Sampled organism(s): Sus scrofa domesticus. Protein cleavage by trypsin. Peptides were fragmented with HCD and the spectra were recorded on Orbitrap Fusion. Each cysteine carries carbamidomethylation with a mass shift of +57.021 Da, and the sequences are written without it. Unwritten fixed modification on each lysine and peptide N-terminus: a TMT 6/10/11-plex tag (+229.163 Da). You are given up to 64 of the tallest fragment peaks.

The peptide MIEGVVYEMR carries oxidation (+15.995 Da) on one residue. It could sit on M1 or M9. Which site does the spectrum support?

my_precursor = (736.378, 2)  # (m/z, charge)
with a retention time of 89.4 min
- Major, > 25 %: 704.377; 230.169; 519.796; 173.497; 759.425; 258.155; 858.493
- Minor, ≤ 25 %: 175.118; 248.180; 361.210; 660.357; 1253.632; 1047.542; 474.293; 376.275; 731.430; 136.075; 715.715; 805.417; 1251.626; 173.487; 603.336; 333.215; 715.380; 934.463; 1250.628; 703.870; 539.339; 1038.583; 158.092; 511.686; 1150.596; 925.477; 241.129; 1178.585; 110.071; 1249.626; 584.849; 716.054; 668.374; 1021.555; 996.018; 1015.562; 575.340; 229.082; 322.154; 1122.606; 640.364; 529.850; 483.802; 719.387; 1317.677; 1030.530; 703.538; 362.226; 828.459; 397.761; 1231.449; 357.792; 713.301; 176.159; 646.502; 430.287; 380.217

Result: site M9, MIEGVVYEM[Oxidation]R. The ions b(1)+ at 361.210, b(5)+ at 759.425 and b(6)+ at 858.493 fit M9 and not M1.

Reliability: firm
Explained peaks: {"imm. Y": 136.08, "y(1)-NH3+": 158.09, "y(1)+": 175.12, "cleaved tag": 230.17, "y(2)-CH4SO+": 258.16, "y(2)+": 322.15, "a(1)+": 333.22, "b(1)+": 361.21, "b(2)+": 474.29, "a(3)+": 575.34, "b(3)+": 603.34, "b(4)+": 660.36, "prec-CH4SO++": 704.38, "a(5)+": 731.43, "b(5)+": 759.43, "y(7)-CH4SO+": 805.42, "b(6)+": 858.49, "y(8)-CH4SO+": 934.46, "b(7)+": 1021.56, "y(9)-CH4SO+": 1047.54, "a(8)+": 1122.61, "b(8)+": 1150.60}